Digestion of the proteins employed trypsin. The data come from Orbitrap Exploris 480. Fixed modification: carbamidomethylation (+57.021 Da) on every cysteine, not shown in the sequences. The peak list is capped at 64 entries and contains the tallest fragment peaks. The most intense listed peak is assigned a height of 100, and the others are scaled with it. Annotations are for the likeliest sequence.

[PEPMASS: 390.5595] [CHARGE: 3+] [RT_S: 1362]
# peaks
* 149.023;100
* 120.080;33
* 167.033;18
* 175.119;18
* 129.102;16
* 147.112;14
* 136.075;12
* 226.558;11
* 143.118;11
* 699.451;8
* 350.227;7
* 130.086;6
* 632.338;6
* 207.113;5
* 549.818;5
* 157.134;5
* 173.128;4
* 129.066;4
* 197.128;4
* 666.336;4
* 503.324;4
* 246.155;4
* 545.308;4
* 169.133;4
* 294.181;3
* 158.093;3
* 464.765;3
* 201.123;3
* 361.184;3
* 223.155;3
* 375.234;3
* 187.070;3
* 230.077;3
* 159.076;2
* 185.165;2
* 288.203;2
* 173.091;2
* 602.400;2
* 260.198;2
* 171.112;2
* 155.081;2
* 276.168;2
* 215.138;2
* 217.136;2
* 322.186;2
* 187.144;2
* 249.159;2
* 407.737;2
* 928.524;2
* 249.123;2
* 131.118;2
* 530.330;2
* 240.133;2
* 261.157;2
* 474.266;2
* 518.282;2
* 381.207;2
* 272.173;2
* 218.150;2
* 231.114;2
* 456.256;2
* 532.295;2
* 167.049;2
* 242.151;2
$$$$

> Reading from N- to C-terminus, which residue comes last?
The residue is arginine (R).

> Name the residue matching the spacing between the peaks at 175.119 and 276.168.
The gap amounts to 101.049; the matching residue is threonine (T) at residue mass 101.048.

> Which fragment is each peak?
[(175.119, "y1"), (276.168, "y2"), (375.234, "y3"), (503.324, "y4"), (602.400, "y5"), (699.451, "y6"), (350.227, "y6^2"), (407.737, "y7^2"), (928.524, "y8"), (464.765, "y8^2"), (549.818, "y10^2"), (129.066, "b2"), (242.151, "b3"), (158.093, "y1-NH3"), (456.256, "y8-NH3^2")]

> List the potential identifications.
AGINDPVKVTR
Estimated confidence: 99%